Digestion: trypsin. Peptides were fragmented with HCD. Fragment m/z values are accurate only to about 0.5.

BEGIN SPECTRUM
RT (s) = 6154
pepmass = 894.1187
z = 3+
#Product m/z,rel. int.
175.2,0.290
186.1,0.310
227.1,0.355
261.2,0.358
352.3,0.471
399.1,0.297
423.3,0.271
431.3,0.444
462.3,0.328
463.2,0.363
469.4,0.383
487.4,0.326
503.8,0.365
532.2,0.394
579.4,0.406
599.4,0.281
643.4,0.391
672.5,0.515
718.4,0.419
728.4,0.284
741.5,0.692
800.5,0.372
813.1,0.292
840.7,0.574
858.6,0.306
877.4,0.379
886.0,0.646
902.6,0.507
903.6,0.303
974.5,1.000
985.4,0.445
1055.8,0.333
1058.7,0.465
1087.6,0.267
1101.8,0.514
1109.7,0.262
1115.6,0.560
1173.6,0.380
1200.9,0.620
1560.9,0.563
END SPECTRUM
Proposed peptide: ANTTVTFPSQGDNFVFNVGGPVGLNK, 0.90
Modifications: none; Monoisotopic mass: 2679.3293 Da; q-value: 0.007; Taxon: Deinococcus radiodurans; Measured neutral mass: 2679.334 Da
Peak labels:
261.2 y2
431.3 y4
741.5 y8
840.7 y9
1101.8 y11
1200.9 y12
186.1 b2
487.4 b5
469.4 b5-H2O
1087.6 b11-NH3